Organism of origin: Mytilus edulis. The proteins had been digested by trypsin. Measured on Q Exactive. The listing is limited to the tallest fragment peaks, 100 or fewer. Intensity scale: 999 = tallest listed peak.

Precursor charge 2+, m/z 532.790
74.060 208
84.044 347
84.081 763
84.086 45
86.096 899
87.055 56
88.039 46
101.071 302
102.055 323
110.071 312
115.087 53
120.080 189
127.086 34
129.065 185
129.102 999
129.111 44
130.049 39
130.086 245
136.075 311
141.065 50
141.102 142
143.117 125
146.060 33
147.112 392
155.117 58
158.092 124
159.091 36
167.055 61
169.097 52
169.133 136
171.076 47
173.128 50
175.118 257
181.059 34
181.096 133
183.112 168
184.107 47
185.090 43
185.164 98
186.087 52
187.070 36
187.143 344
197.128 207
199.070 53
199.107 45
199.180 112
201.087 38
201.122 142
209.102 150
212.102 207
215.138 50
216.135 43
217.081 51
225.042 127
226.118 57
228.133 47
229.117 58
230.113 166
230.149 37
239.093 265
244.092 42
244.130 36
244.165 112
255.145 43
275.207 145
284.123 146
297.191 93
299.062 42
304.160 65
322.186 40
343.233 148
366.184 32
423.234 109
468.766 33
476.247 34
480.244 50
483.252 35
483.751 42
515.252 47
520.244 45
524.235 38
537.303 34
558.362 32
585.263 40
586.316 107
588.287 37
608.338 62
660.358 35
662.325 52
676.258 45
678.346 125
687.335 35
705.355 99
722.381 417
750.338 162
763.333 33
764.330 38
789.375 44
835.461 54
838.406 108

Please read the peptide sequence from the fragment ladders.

Precursor m/z = 532.790, charge = 2+, neutral mass = 1063.565 Da.

From the C-terminus, the y series, with water plus one proton (19.018) as its origin:
y1 147.112: +128.094 = K
y2 275.207: +128.095 = K
y4 537.303: +262.096 = a gap that fits D + F, or M + M (order open)
y5 608.338: +71.035 = A
y6 722.381: +114.043 = N
y7 835.461: +113.080 = L/I
Interval from the last y ion to the full peptide (MH+): 229.11 = a gap that fits Q + T (order open)

b ladder from the N-terminus, baseline proton = 1.007:
b? 129.065: +128.058 = a gap that fits Q, or A + G (order open)
b? 230.113: +101.048 = T

What the steps support is {128.058}TLNA{262.096}KK; they leave the rest open. L = Leu or Ile.

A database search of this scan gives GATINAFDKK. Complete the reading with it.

The gap of 128.058 is GA, calculated 128.059.
The gap of 262.096 is FD, calculated 262.095.
Its calculated mass is 1063.566 Da, and the precursor gives 1063.565.

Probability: 99%
Fragment assignments: 74.060 imm. T; 84.081 imm. K-17; 86.096 imm. L/I; 87.055 imm. N; 88.039 imm. D; 101.071 a2; 120.080 imm. F; 129.065 b2; 129.102 y1-18; 130.086 y1-17; 147.112 y1; 212.102 b3-18; 230.113 b3; 275.207 y2; 537.303 y4; 608.338 y5; 705.355 y6-17; 722.381 y6; 835.461 y7